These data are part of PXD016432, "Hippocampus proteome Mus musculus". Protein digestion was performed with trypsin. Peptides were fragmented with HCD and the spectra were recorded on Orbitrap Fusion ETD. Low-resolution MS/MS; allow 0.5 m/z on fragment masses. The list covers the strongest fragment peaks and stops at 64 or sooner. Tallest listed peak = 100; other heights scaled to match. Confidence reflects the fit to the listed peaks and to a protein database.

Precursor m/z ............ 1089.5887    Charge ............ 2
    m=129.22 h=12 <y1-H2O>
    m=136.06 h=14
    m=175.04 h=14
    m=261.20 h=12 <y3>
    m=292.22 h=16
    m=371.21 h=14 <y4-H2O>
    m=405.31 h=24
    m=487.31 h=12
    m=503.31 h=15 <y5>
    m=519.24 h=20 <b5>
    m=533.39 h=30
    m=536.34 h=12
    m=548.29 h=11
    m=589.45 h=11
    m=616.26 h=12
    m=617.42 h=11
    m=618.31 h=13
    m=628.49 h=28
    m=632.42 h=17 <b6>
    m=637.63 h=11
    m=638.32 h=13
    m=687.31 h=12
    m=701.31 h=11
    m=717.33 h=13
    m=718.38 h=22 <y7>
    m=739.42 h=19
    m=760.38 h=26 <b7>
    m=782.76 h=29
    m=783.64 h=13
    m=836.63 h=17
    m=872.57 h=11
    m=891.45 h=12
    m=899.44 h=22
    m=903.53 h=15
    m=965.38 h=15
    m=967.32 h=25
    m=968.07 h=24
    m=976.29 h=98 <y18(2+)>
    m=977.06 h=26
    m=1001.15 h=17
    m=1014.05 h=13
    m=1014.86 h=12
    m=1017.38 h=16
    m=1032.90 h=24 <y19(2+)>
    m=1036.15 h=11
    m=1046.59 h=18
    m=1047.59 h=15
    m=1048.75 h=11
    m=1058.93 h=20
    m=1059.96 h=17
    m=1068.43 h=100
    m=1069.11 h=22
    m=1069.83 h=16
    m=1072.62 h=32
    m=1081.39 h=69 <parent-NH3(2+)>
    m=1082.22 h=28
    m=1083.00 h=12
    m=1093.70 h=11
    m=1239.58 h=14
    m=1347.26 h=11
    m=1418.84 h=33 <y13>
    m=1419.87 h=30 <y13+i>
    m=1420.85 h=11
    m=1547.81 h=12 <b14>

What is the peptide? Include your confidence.
(carb)-ALPGHLKPFETLLSQNQGGK
Match confidence: 85%

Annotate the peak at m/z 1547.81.
The peak at m/z 1547.81 belongs to b14, i.e. the first 14 residues (ALPGHLKPFETLLS), charge 1+.

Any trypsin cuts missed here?
Missed cleavages: none.